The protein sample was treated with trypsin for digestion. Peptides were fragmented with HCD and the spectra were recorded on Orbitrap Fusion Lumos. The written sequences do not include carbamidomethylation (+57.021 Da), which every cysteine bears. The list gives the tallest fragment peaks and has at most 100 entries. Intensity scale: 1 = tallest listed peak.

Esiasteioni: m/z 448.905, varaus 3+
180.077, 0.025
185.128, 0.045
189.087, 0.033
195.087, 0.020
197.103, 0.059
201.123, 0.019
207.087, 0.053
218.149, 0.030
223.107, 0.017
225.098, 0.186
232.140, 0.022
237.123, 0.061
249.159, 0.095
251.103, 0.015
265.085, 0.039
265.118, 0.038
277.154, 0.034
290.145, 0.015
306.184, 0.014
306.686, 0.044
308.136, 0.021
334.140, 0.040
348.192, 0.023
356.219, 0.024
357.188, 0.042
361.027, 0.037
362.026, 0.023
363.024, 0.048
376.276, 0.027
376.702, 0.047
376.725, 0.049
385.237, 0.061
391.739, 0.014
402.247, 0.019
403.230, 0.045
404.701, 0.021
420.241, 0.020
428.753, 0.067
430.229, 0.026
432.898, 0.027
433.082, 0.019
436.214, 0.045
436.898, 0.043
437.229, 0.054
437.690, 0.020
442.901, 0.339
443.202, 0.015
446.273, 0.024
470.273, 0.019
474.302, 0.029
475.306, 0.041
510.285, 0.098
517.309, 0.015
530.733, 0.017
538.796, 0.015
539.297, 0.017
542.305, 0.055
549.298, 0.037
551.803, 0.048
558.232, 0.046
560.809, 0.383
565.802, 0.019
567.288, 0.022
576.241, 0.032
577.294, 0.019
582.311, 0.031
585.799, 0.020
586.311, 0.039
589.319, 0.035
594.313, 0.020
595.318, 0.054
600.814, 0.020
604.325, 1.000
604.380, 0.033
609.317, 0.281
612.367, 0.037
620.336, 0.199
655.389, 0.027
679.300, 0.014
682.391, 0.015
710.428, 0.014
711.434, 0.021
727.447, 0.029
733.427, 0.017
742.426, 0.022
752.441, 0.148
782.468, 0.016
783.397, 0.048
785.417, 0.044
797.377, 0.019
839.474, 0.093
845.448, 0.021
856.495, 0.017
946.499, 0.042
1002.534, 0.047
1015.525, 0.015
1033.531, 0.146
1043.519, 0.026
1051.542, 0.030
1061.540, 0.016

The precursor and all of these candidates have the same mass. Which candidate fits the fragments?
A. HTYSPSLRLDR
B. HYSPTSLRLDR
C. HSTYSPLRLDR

C; HSTYSPLRLDR.

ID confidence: secure, 99%
Explained peaks:
- 189.087: int ST
- 197.103: a2
- 207.087: b2-H2O
- 223.107: int YS-CO
- 225.098: b2
- 237.123: int TY-CO
- 251.103: int YS
- 265.118: int TY
- 290.145: y2
- 308.136: b3-H2O
- 376.725: y6-NH3++
- 385.237: y6++
- 403.230: y3
- 420.241: y7-NH3++
- 428.753: y7++
- 442.901: precursor-H2O+++
- 510.285: y8++
- 542.305: y4-NH3
- 551.803: y9-H2O++
- 558.232: b5-H2O
- 560.809: y9++
- 576.241: b5
- 585.799: b10++
- 595.318: y10-H2O++
- 604.325: y10++
- 655.389: y5-NH3
- 752.441: y6-NH3
- 839.474: y7-NH3
- 856.495: y7
- 1002.534: y8-NH3